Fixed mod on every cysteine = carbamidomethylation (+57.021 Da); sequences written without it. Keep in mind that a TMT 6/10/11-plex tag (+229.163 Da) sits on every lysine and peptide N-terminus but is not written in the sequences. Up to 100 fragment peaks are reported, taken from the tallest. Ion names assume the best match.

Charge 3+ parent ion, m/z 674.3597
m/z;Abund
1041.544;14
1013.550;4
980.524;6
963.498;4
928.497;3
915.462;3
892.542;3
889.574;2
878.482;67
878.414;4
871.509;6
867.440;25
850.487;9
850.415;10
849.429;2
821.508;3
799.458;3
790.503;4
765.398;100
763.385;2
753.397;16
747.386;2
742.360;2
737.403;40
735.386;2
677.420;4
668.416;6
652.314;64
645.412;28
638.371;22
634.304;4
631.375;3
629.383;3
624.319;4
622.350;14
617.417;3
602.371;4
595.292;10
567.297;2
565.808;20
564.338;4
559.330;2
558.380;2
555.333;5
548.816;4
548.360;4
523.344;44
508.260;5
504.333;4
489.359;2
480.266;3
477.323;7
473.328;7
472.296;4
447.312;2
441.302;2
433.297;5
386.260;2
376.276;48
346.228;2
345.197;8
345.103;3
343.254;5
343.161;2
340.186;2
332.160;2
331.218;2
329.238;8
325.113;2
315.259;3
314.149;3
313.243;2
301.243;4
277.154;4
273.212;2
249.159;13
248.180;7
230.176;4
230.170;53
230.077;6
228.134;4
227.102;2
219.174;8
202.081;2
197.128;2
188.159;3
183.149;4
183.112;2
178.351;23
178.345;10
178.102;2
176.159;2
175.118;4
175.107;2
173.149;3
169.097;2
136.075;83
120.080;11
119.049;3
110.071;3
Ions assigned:
m/z 120.080: imm(F)
m/z 136.075: imm(Y)
m/z 202.081: internal ND-CO
m/z 228.134: internal LN
m/z 230.077: internal ND
m/z 230.170: tag ion
m/z 249.159: internal LY-CO
m/z 277.154: internal LY
m/z 343.161: internal LND
m/z 345.103: internal NDD
m/z 345.197: b1+
m/z 376.276: y1+
m/z 480.266: a2+
m/z 508.260: b2+
m/z 523.344: y2+
m/z 567.297: a3+
m/z 595.292: b3+
m/z 624.319: a4+
m/z 634.304: b4-H2O+
m/z 638.371: y3+
m/z 652.314: b4+
m/z 735.386: y4-H2O+
m/z 737.403: a5+
m/z 747.386: b5-H2O+
m/z 753.397: y4+
m/z 765.398: b5+
m/z 849.429: y5-H2O+
m/z 850.415: y5-NH3+
m/z 850.487: a6+
m/z 867.440: y5+
m/z 878.482: b6+
m/z 963.498: y6-NH3+
m/z 980.524: y6+
m/z 1013.550: a7+
m/z 1041.544: b7+
Proposed peptides:
1. DYSGLLYLNDDFK 0.99
Modified residues: only the fixed ones
Chemical formula: C88[13C]8H143N17[15N]2O28
Precursor error: +0.7 ppm
Backbone bonds with an ion: 12 of 12
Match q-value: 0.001
Source protein: Prolyl 3-hydroxylase 3 (P3h3, Q8CG70)
Location: 604-616
Protein's organism: Mus musculus
Precursor neutral mass: 2020.057 Da

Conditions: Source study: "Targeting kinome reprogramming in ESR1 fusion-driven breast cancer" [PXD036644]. The study's record names Homo sapiens and Mus musculus. The sample: material: patient-derived xenograft tumor; clinical group: ER-positive breast cancer; fraction: 05. The peptides come from proteins digested with trypsin. The peptide ions were fragmented by HCD; the mass spectrometer was LTQ Orbitrap.